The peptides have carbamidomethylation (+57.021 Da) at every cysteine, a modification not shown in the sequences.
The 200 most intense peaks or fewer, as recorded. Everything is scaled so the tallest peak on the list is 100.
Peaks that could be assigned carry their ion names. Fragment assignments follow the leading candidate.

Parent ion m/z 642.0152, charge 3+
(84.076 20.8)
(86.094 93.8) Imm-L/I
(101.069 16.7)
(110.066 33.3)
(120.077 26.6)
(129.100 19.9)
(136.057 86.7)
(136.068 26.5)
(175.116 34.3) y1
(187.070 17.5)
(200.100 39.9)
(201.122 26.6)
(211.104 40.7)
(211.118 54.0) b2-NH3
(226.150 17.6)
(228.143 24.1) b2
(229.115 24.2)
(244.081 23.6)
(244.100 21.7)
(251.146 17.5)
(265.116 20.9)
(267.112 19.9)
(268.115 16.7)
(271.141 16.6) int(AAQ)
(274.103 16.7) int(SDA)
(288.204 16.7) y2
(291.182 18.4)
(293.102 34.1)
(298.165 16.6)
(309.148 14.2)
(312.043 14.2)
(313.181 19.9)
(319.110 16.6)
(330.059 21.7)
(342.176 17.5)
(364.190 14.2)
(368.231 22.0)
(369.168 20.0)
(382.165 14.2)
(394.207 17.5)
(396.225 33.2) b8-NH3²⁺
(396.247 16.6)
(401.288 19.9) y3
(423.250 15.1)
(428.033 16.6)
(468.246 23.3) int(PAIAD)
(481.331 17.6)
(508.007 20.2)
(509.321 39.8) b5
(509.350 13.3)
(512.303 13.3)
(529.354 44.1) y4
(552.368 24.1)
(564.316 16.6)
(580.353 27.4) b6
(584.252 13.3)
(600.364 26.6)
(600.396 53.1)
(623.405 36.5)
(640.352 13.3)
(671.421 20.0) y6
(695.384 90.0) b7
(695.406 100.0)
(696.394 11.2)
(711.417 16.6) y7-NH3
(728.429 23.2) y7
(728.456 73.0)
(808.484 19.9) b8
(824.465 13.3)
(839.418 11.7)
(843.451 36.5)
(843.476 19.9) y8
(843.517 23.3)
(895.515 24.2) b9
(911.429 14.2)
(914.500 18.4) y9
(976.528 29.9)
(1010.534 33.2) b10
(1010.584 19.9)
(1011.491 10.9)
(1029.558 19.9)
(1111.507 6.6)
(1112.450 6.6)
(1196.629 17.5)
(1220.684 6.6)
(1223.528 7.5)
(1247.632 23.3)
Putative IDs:
1. ARPAIADLSDADGAAQLLR - 99%
Mods: none
Precursor error: +3.3 ppm
Measured neutral mass: 1923.024 Da

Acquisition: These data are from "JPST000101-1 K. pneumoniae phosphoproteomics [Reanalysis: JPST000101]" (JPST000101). The specimen is from Klebsiella pneumoniae. Sample details: extract: phosphopeptide enrichment. Proteins were digested with trypsin. Note that the instrument was TripleTOF 5600.